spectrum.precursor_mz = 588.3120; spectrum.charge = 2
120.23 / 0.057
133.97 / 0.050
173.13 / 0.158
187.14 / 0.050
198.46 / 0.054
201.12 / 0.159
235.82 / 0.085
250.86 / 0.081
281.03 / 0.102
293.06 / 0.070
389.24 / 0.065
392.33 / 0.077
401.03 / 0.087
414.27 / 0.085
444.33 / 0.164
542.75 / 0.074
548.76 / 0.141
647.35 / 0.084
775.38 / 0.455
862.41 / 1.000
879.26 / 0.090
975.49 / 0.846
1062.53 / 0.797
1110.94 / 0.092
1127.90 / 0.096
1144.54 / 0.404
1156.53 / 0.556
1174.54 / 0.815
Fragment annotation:
* 389.24 = y3 +LEK
* 775.38 = y6 +EEQ
* 862.41 = y7 +S
* 975.49 = y8 +L
* 1062.53 = y9 +S
* 201.12 = b2 +LS
* 173.13 = a2
Best match: LSLSEEQLEK 0.99
PTMs: none | Error: +1.1 ppm | Bond coverage: 5 of 9 | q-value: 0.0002

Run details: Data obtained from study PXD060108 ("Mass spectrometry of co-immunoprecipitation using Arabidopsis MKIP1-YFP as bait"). In terms of species, the sample is from Arabidopsis thaliana. Sample details: strain: Col-0; extract: anti-YFP co-immunoprecipitate. Digestion: trypsin. Recorded on Q Exactive. Note that fragments of known charge are reported as if singly charged.